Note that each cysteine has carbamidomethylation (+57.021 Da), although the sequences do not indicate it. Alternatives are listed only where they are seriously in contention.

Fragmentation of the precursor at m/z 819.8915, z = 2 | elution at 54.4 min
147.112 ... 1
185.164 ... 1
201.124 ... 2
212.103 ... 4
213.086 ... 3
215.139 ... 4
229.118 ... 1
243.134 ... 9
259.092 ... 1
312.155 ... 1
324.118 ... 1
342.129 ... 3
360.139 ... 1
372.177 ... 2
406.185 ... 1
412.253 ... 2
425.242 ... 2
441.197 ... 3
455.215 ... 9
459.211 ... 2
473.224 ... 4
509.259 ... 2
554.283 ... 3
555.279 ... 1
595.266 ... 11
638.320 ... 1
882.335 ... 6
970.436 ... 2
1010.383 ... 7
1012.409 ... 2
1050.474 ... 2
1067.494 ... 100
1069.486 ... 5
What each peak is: int TV (201.124), a2 (215.139), b2 (243.134), int EE (259.092), int EET-H2O (342.129), int EET (360.139), b3 (372.177), y3 (406.185), b4-H2O (455.215), int EETV (459.211), b4 (473.224), b5-H2O (554.283), y8 (970.436), y9-NH3 (1050.474), y9 (1067.494)
Sequences that fit:
#1 IEETVPSSNYLACR	0.90
PTMs: only the fixed ones | Mass error: -2.1 ppm | Explained intensity: 73% | Backbone bonds with an ion: 6 of 13

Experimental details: Source species: Drosophila melanogaster. For digestion, trypsin was used. Spectra from Q Exactive.